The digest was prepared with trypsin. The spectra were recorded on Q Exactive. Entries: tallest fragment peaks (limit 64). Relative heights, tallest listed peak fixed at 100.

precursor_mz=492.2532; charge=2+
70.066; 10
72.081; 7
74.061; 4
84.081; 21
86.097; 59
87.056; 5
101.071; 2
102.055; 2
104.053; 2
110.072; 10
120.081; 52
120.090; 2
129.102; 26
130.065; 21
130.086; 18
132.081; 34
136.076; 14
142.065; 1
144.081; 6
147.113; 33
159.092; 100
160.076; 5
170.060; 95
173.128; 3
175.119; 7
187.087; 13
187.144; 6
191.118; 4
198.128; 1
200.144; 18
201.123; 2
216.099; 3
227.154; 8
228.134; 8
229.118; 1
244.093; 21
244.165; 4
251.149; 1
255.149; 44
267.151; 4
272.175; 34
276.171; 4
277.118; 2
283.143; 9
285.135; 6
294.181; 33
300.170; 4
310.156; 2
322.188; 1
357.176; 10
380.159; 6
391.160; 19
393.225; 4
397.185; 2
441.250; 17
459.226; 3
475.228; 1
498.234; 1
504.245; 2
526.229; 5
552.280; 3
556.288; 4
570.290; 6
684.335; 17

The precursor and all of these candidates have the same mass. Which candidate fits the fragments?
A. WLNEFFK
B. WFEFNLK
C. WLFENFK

WLNEFFK, listed as A. The counts of b and y ions that match are 6 for A, 1 for B and 4 for C.

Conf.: 99%
Peak assignments:
y1 +K 147.113
y2 +F 294.181
y3 +F 441.250
y4 +E 570.290
y5 +N 684.335
b2 +WL 300.170
y1-H2O 129.102
y1-NH3 130.086
y2-H2O 276.171
y4-H2O 552.280
b3-NH3 397.185
b4-NH3 526.229
a2 272.175
internal NE-CO 216.099
internal LN 228.134
internal NE 244.093
internal EF 277.118
internal LNE 357.176
internal NEF 391.160
internal LNEF 504.245
imm. K-NH3 84.081
imm. L/I 86.097
imm. N 87.056
imm. E 102.055
imm. F 120.081
imm. W 159.092